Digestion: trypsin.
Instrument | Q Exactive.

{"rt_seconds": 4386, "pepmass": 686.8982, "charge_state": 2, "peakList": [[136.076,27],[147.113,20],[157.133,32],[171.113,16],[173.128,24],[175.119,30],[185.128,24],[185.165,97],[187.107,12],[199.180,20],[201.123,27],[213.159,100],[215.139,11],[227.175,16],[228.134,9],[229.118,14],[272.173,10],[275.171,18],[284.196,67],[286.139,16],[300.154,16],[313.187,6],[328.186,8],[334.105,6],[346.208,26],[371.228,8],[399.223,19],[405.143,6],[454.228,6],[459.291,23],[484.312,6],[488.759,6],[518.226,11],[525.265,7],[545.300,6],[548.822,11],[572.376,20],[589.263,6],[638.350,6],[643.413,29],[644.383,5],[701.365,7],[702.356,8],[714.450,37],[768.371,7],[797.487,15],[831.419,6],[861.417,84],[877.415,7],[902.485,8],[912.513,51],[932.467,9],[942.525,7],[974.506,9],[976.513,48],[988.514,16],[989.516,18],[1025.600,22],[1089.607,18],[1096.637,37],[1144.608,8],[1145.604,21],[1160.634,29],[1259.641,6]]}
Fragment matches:
147.113	y1+
275.171	y3+
346.208	y4+
459.291	y5+
572.376	y6+
643.413	y7+
714.450	y8+
976.513	y10+
488.759	y10++
545.300	y11++
1160.634	y12+
213.159	b2+
284.196	b3+
201.123	y2-NH3+
797.487	y9-CH4SO+
912.513	y10-CH4SO+
1025.600	y11-CH4SO+
1096.637	y12-CH4SO+
185.165	a2+
157.133	int(LA-CO)
185.128	int(LA)
199.180	int(LL-CO)
227.175	int(LL)
229.118	int(LD)
300.154	int(ALD)
313.187	int(LAGA)
334.105	int(DM[Oxidation]A)
405.143	int(DM[Oxidation]AA)
ID: VLALDM[Oxidation]AALLAGAK
Est. probability: 0.99
Close rivals: n/a
Formula: C61H109N15O18S | Precursor mass error: +1.7 ppm | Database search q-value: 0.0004